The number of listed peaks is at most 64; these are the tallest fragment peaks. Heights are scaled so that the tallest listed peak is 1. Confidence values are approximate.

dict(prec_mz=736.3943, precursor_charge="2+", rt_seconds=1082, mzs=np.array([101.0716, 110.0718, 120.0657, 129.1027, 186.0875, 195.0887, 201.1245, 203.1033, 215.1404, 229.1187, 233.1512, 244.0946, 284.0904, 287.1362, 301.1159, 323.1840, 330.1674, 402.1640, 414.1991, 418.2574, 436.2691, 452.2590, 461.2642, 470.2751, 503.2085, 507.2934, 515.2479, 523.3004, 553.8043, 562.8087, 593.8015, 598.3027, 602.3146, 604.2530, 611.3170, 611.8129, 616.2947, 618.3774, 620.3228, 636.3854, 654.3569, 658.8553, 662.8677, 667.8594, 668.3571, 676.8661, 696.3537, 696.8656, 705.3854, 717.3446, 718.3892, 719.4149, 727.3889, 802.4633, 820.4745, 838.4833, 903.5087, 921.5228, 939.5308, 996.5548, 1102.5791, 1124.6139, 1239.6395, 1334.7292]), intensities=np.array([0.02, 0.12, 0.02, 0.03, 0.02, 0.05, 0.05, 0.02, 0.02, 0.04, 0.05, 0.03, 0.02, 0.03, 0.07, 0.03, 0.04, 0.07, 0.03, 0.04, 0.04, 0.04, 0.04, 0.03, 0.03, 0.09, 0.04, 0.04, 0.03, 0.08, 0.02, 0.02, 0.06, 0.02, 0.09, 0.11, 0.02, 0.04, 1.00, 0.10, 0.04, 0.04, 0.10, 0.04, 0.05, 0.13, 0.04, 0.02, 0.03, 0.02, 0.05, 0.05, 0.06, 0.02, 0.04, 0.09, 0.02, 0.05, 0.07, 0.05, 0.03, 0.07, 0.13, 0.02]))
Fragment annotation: [(101.0716, "imm(Q)"), (110.0718, "imm(H)"), (120.0657, "y1"), (186.0875, "internal GQ"), (195.0887, "b2"), (201.1245, "internal LS"), (203.1033, "internal TT"), (215.1404, "y2-H2O"), (229.1187, "internal DL"), (233.1512, "y2"), (244.0946, "internal QD"), (287.1362, "internal TGQ"), (301.1159, "internal GQD"), (323.1840, "b3"), (330.1674, "y3-H2O"), (402.1640, "internal TGQD"), (414.1991, "internal GQDL"), (418.2574, "b4-H2O"), (436.2691, "b4"), (461.2642, "b9-H2O^2"), (515.2479, "y5-H2O"), (523.3004, "b5"), (553.8043, "b11-H2O^2"), (562.8087, "b11^2"), (611.3170, "b12-H2O^2"), (611.8129, "b12-NH3^2"), (616.2947, "y6-H2O"), (618.3774, "b6-H2O"), (620.3228, "b12^2"), (636.3854, "b6"), (658.8553, "y13-H2O^2"), (667.8594, "y13^2"), (668.3571, "b13-NH3^2"), (676.8661, "b13^2"), (717.3446, "y7-H2O"), (727.3889, "p-H2O^2"), (820.4745, "b8-H2O"), (838.4833, "b8"), (921.5228, "b9-H2O"), (939.5308, "b9"), (996.5548, "b10"), (1124.6139, "b11"), (1239.6395, "b12"), (1334.7292, "y13")]
Potential peptides: {"HGKLSLTTTGQDLT": "almost certain, 99%"}
Formula: C62H106N18O23; Mass error: +4.2 ppm; Intensity explained: 81%; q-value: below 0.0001; Protein match: Putative nickel-responsive regulator (DVU_2891, Q727G4); Precursor neutral mass: 1470.774 Da; Order not fixed by the main ion series: none

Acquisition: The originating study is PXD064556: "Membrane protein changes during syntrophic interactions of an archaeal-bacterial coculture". Species listed for the study: Nitratidesulfovibrio vulgaris str. Hildenborough and Methanococcus maripaludis S2. Sample conditions: material: whole cells; medium: CCMA medium, anaerobic, 37 °C; time: stationary phase. Enzyme: trypsin. MS/MS on Orbitrap Exploris 480, fragmentation by HCD.